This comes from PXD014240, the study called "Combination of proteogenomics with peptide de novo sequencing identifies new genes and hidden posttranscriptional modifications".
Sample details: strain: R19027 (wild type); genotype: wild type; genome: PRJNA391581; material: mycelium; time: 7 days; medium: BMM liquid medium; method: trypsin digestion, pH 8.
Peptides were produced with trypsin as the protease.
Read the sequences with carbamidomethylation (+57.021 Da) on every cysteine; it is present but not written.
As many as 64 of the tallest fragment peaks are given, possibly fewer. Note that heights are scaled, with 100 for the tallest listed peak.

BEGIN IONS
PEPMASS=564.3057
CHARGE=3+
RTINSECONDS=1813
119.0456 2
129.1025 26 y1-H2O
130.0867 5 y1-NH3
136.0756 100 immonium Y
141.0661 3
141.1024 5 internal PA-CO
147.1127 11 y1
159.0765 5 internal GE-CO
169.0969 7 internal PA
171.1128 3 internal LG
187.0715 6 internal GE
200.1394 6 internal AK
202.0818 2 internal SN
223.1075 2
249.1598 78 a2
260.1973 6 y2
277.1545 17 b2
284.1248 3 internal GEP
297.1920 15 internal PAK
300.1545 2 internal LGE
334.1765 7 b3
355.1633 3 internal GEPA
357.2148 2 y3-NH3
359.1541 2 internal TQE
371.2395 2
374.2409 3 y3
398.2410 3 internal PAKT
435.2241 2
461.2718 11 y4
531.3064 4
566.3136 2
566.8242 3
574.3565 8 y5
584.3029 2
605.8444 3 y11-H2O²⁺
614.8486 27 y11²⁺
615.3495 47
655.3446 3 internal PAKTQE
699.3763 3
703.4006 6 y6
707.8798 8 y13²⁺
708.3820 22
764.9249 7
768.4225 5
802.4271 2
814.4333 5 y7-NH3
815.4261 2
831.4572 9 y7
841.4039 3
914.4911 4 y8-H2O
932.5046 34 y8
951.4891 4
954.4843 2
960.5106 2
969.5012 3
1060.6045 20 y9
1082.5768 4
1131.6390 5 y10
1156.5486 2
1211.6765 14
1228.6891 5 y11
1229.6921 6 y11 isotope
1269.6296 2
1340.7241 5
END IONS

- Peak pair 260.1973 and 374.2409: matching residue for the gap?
  For a gap of 114.0436, the match is asparagine (N), with residue mass 114.0429.

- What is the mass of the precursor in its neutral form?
  1689.895 Da. Working: subtract the proton mass 1.00728 from the m/z, then multiply by 3.

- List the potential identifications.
  YLGEPAKTQEISNLK (prob. 99%)

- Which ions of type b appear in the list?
  b2 and b3.

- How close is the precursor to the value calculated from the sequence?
  Error +0.9 ppm vs. calculated m/z 564.3052.

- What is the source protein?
  Heat shock protein Hsp88 (SMACR_01721, A0A8S8ZYJ1), residues 47 to 61.